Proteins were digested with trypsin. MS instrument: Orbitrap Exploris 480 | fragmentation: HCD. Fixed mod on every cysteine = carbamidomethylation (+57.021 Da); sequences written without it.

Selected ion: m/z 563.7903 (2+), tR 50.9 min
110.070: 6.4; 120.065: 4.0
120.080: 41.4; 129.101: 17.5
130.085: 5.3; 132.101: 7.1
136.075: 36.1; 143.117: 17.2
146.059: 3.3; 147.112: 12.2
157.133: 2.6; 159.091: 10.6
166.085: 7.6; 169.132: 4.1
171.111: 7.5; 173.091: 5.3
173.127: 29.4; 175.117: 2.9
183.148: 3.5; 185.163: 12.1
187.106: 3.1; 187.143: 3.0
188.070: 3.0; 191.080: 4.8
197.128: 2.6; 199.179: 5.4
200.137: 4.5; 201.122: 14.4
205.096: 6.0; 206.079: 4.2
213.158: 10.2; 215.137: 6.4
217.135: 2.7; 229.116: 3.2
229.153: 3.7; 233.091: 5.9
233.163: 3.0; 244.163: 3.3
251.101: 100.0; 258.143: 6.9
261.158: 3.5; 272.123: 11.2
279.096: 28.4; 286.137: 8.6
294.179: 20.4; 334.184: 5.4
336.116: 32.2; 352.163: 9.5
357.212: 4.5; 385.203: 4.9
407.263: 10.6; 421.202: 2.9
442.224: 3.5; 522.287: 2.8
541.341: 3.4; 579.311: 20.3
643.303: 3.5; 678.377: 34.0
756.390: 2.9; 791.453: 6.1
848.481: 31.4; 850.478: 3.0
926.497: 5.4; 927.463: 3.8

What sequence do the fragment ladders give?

In neutral form, the 2+ precursor at m/z 563.7903 has a mass of 1125.566 Da.

y series | from C-terminus | start H2O + H+ (19.018):
y1 147.112: +128.094 = K
y2 294.179: +147.067 = F
y3 407.263: +113.084 = L/I
y4 522.287: +115.024 = D
y5 579.311: +57.024 = G
y6 678.377: +99.066 = V
y7 791.453: +113.076 = L/I
y8 848.481: +57.028 = G
Last y ion to MH+: 278.09 = perhaps D + Y, or F + M, or M + M(+15.99) (order unknown)

From the N-terminus, the b series, with one proton (1.007) as its origin:
b2 279.096: +278.089 = perhaps D + Y, or M + M(+15.99) (order unknown)
b3 336.116: +57.020 = G

Result: (278.089 Da)GLVGDLFK, incomplete where a mass is shown. Each L may be isoleucine.

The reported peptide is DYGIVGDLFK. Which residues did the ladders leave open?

278.089: DY, 278.090 by calculation
Peptide mass: 1125.571 Da (calculated).

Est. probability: 99%
Annotated peaks:
mz,ion
147.112,y1
294.179,y2
407.263,y3
522.287,y4
579.311,y5
678.377,y6
791.453,y7
848.481,y8
279.096,b2
336.116,b3
129.101,y1-H2O
130.085,y1-NH3
251.101,a2
143.117,int GI-CO
171.111,int GI
185.163,int IV-CO
201.122,int DL-CO
213.158,int IV
229.116,int DL
233.163,int LF-CO
261.158,int LF
272.123,int VGD
286.137,int GDL
385.203,int IVGD
120.080,imm. F
136.075,imm. Y